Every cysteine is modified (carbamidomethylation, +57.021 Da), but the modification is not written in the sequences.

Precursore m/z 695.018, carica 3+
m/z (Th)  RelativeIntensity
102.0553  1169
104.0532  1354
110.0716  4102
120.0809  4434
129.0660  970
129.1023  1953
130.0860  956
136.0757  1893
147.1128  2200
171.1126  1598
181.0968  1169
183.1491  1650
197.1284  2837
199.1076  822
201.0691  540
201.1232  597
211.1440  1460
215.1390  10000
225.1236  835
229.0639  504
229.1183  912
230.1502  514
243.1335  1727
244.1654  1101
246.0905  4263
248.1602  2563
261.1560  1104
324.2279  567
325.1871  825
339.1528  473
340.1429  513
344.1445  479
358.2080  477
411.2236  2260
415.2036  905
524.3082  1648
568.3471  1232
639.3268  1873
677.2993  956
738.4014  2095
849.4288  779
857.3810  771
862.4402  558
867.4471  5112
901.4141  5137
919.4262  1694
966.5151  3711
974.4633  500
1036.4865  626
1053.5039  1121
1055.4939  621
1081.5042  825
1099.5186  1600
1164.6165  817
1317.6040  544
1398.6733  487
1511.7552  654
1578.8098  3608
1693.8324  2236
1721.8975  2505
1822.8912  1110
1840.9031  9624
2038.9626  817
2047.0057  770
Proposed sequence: EIFDSRGNPTVEVDLYTK, almost certain
Mods: none; Molecular formula: C92H143N23O32; Monoisotopic mass: 2082.0269 Da; Intensity explained: 67%; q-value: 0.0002; Species: Danio rerio; Precursor neutral mass: 2082.032 Da
Explained peaks:
147.11  y1
248.16  y2
411.22  y3
524.31  y4
738.40  y6
867.45  y7
966.52  y8
1164.62  y10
1578.81  y14
1693.83  y15
1840.90  y16
243.13  b2
919.43  b8
129.10  y1-18
130.09  y1-17
230.15  y2-18
849.43  y7-18
1822.89  y16-18
225.12  b2-18
901.41  b8-18
1099.52  b10-18
102.06  a1
215.14  a2
171.11  internal PT-28
181.10  internal PT-18
199.11  internal PT
201.12  internal TV
229.12  internal VE
344.14  internal EVD
415.20  internal SRGN
120.08  imm(F)
136.08  imm(Y)

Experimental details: Sampled organism(s): Danio rerio. The sample: material: larval heads. For digestion, trypsin was used. The instrument in this experiment was Q Exactive. Fragments with a clear isotope pattern were recalculated as singly charged ions.